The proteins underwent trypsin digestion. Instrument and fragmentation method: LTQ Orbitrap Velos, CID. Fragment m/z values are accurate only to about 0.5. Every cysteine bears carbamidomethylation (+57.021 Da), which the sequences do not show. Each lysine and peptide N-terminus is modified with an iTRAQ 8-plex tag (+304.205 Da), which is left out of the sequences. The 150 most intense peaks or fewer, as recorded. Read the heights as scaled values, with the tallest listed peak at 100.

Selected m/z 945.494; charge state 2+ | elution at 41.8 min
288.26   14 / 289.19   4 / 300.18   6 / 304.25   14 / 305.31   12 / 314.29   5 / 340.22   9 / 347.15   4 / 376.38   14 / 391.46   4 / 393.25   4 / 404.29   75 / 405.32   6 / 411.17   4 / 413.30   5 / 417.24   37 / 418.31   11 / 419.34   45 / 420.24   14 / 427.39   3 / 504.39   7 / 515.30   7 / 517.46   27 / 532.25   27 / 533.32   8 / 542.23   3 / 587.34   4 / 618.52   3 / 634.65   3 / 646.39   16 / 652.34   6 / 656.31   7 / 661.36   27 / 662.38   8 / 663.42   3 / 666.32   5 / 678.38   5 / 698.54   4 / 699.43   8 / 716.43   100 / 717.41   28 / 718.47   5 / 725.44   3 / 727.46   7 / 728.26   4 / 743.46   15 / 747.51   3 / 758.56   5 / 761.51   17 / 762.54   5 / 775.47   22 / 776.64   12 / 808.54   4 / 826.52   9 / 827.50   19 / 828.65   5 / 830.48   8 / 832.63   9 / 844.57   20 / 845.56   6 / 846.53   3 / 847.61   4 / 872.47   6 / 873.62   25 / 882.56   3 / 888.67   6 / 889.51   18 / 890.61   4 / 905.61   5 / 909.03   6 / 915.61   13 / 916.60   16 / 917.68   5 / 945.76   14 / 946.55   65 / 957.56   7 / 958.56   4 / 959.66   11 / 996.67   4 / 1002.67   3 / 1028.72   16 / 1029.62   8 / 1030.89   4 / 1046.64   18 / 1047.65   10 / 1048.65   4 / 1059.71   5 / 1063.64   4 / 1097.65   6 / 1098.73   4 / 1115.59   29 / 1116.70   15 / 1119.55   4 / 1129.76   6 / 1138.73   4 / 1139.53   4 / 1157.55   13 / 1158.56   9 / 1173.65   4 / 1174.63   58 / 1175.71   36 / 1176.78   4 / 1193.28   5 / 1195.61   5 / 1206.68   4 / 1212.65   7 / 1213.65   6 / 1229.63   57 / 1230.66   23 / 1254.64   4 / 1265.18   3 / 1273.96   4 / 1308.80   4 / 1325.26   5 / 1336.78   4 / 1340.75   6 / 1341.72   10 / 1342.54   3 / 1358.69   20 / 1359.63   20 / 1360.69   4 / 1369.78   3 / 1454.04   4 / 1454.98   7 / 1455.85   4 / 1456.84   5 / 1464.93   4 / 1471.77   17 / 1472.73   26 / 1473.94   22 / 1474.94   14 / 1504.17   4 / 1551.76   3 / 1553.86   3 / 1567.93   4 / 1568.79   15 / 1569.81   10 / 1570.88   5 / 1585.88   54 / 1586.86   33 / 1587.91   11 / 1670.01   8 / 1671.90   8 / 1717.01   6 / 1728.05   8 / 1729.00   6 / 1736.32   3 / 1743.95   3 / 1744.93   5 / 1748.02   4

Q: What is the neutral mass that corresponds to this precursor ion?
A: 1888.973 Da; that is (m/z − 1.00728) times 2.

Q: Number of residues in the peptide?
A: 14 residues long.

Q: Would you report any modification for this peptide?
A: None to report.

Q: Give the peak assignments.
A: {"716.43": "y6", "1174.63": "b8", "1229.63": "y11", "419.34": "b1", "417.24": "y3", "1175.71": "b8 isotope", "1115.59": "y10", "717.41": "y6 isotope", "661.36": "b3", "532.25": "y4 or b2", "1230.66": "y11 isotope", "775.47": "b4", "1358.69": "y12", "1359.63": "y12 isotope", "844.57": "y7", "827.50": "y7-NH3", "1046.64": "b7", "1471.77": "y13", "916.60": "b6-NH3", "1568.79": "b12-H2O", "1116.70": "y10 isotope", "304.25": "y2", "420.24": "b1 isotope", "915.61": "b6-H2O", "1157.55": "b8-NH3", "776.64": "b4 isotope", "418.31": "y3 isotope", "1047.65": "b7 isotope", "1341.72": "b10-NH3", "826.52": "y7-H2O", "1158.56": "b8-NH3 isotope", "662.38": "b3 isotope", "699.43": "y6-NH3", "504.39": "a2", "1212.65": "y11-NH3", "957.56": "y8", "1213.65": "y11-NH3 isotope", "845.56": "y7 isotope", "1097.65": "y10-H2O", "828.65": "y7-NH3 isotope", "905.61": "a6", "1456.84": "b11-NH3", "917.68": "b6-NH3 isotope", "1254.64": "b9-NH3", "1098.73": "y10-H2O isotope", "958.56": "y8 isotope", "1342.54": "b10-NH3 isotope", "747.51": "a4"}

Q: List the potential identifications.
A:
  NLENGTLQPSDLER [99%]

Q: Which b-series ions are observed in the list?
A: b1, b3, b4, b7 and b8.

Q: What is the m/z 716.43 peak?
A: The signal at m/z 716.43 corresponds to y6, namely the last 6 residues (PSDLER), charge 1+.

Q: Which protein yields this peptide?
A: Serine/threonine-protein kinase 24 (Stk24, B0LT89, Rattus norvegicus), residues 336 to 349.